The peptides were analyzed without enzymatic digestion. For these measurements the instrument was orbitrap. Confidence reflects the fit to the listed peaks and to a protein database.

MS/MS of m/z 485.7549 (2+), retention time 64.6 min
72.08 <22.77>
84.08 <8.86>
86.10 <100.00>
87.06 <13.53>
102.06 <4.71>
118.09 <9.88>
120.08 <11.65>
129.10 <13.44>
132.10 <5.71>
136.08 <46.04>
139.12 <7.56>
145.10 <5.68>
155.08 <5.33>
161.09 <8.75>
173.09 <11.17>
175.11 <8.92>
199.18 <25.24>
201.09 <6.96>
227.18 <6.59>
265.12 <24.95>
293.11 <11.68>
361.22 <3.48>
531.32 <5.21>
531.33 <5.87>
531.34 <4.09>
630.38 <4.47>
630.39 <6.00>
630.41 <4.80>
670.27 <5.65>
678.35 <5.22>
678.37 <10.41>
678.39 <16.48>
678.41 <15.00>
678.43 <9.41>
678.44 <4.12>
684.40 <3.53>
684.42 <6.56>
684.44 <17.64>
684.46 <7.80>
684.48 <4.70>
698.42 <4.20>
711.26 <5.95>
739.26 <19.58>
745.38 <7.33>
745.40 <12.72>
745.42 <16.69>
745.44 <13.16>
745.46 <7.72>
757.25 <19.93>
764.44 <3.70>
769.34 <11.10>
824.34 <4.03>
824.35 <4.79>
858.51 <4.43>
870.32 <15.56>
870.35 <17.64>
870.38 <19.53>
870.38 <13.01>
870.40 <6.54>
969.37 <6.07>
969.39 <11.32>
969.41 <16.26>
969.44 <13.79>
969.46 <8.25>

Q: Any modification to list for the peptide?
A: No modification to report.

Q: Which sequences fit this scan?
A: YEFGISRV
Reliability: highly likely, 85%

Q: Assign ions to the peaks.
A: {"72.08": "immonium V", "86.10": "immonium L/I", "102.06": "immonium E", "118.09": "y1", "120.08": "immonium F", "136.08": "immonium Y", "265.12": "a2", "293.11": "b2", "361.22": "y3", "531.33": "y5"}

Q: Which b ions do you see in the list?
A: b2.

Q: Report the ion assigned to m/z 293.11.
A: m/z 293.11 is assigned as b2, that is, the first 2 residues (YE), charge 1+.